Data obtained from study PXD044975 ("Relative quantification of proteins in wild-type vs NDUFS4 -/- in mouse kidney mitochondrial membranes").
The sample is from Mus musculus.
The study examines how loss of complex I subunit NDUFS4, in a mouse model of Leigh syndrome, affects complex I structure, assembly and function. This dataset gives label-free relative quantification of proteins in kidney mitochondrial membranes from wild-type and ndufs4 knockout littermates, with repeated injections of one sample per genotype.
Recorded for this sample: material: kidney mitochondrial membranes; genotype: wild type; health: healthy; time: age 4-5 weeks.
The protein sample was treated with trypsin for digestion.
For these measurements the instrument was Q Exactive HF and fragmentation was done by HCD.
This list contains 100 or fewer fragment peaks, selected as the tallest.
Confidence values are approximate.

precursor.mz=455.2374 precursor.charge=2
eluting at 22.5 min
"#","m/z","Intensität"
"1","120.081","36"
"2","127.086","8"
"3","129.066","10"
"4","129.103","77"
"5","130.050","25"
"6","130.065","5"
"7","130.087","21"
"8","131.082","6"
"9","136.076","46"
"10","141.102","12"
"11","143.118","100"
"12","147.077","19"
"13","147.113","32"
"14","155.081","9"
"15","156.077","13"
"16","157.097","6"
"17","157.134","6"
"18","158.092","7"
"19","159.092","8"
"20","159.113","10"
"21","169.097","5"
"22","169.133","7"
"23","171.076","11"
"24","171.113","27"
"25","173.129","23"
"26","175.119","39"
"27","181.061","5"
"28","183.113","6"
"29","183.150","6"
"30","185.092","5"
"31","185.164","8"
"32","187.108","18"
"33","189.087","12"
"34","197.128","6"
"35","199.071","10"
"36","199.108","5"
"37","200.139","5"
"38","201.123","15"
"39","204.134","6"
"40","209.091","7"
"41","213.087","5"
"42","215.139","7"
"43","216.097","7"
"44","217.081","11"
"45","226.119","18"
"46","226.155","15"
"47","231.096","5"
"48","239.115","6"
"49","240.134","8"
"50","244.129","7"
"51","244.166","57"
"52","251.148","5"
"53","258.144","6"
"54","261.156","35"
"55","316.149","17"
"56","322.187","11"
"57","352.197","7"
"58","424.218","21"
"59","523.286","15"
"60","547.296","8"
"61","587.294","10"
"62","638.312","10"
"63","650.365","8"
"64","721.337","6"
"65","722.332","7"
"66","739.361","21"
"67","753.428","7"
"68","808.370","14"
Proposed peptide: GLTDVYNK
Confidence in the match: 99%
Formula: C40H64N10O14
Monoisotopic mass: 908.4603 Da
Intensity explained: 48%
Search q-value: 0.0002
Source protein: Acetyl-CoA acetyltransferase, mitochondrial (Acat1, Q8QZT1)
Position in protein: 180-187
Observed mass: 908.460 Da
Termini: one end was not made by the enzyme
Peak identities: y1-H2O at 129.103, y1-NH3 at 130.087, imm(Y) at 136.076, a2 at 143.118, y1 at 147.113, b2 at 171.113, y2-NH3 at 244.129, a3 at 244.166, y2 at 261.156, int. TDV at 316.149, y3 at 424.218, y4 at 523.286, y5 at 638.312, y6-NH3 at 722.332, y6 at 739.361